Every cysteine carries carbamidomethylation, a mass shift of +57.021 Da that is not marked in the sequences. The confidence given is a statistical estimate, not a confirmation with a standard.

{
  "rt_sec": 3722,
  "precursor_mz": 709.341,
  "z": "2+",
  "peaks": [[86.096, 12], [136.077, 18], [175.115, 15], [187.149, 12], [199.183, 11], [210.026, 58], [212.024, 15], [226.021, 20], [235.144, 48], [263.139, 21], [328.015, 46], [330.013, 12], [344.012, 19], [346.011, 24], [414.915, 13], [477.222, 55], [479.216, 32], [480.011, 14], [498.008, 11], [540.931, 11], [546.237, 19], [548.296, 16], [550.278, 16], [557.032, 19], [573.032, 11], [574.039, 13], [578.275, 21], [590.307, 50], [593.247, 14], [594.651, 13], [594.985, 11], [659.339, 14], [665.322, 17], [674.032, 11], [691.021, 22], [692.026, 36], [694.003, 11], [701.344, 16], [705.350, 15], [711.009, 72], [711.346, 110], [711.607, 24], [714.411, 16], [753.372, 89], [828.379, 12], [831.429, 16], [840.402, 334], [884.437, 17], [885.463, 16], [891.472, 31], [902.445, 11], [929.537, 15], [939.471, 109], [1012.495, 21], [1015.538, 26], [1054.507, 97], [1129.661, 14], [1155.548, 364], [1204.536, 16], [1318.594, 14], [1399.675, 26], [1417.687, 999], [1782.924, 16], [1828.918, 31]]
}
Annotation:
477.222 → y4+
590.307 → y5+ +I
753.372 → y6+ +Y
840.402 → y7+ +S
939.471 → y8+ +V
1054.507 → y9+ +D
1155.548 → y10+ +T
1318.594 → y11+ +Y
263.139 → b2+ +VY
479.216 → b4+ +TD
578.275 → b5+ +V
665.322 → b6+ +S
828.379 → b7+ +Y
1012.495 → b9+ +IA
235.144 → a2+
1417.687 → p+
86.096 → imm. L/I
136.077 → imm. Y
Leading candidate: VYTDVSYIACAR - 0.99
Formula: C62H96N16O20S; Intensity explained: 70%; Bond coverage: 9 of 11

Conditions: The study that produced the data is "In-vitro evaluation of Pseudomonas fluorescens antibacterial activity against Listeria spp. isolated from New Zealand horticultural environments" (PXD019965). Derived from Pseudomonas fluorescens. Recorded for this sample: material: cells; medium: BHI broth; time: 24 h growth; extract: whole-cell lysate, tryptic digest. Enzymatic digestion was performed using trypsin. Spectrometer: TripleTOF 6600.